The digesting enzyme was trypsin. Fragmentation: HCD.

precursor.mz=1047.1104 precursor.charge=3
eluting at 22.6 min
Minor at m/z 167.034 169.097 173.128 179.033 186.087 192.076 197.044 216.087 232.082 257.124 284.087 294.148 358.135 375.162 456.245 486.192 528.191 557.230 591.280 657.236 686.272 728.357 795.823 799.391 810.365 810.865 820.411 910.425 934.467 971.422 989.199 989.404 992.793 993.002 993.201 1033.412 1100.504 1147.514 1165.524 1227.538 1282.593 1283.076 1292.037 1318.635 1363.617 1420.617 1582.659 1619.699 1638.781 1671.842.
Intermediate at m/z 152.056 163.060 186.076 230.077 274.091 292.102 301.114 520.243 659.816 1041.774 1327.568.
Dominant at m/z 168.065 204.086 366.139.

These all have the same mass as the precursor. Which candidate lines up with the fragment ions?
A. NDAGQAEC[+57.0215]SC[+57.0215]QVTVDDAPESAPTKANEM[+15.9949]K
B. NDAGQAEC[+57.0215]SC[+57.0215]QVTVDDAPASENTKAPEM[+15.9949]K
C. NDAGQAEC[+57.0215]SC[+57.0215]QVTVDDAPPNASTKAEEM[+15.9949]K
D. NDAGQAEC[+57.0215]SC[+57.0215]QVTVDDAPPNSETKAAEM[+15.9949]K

Which one? B, NDAGQAEC[+57.0215]SC[+57.0215]QVTVDDAPASENTKAPEM[+15.9949]K. Matched b and y ion counts: 17 for A, 20 for B, 16 for C and 16 for D.

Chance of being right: 99%
Labelled peaks: 230.077 [b2]; 257.124 [internal-AGQ]; 284.087 [b3-NH3]; 294.148 [y2]; 301.114 [b3]; 358.135 [b4]; 456.245 [y4-CH4SO]; 486.192 [b5]; 520.243 [y4]; 557.230 [b6]; 591.280 [y5]; 659.816 [y12^2+]; 686.272 [b7]; 810.365 [y15^2+]; 810.865 [y15^2+ isotope]; 820.411 [y7]; 910.425 [y17^2+]; 934.467 [y8]; 1147.514 [y21^2+]; 1227.538 [y22^2+]; 1292.037 [y23^2+]; 1318.635 [y12]; 1327.568 [y24^2+]; 1619.699 [y15]